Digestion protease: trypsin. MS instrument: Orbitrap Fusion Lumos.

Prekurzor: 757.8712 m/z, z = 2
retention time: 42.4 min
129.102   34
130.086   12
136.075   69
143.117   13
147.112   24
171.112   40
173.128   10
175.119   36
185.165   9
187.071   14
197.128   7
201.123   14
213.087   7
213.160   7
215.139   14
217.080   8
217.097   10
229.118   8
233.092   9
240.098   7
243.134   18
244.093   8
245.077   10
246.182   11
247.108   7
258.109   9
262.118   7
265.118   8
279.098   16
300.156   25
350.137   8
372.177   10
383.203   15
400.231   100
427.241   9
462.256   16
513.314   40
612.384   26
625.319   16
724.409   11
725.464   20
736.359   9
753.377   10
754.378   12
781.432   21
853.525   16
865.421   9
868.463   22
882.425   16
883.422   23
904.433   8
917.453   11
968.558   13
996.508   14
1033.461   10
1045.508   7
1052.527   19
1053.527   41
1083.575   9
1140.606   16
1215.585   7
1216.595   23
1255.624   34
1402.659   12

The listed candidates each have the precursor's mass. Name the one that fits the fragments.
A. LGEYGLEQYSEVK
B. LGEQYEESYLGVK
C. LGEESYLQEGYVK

A fits best. Matched fragment ions of the b and y series: 10 for A, 5 for B and 5 for C.

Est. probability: 99%
Fragment annotation: {"y1-H2O": 129.102, "y1-NH3": 130.086, "immonium Y": 136.075, "a2": 143.117, "y1": 147.112, "b2": 171.112, "y2": 246.182, "b3": 300.156, "int(GEY)": 350.137, "y4": 462.256, "y5": 625.319, "y6-NH3": 736.359, "y6": 753.377, "y7": 882.425, "y9": 1052.527, "y10": 1215.585}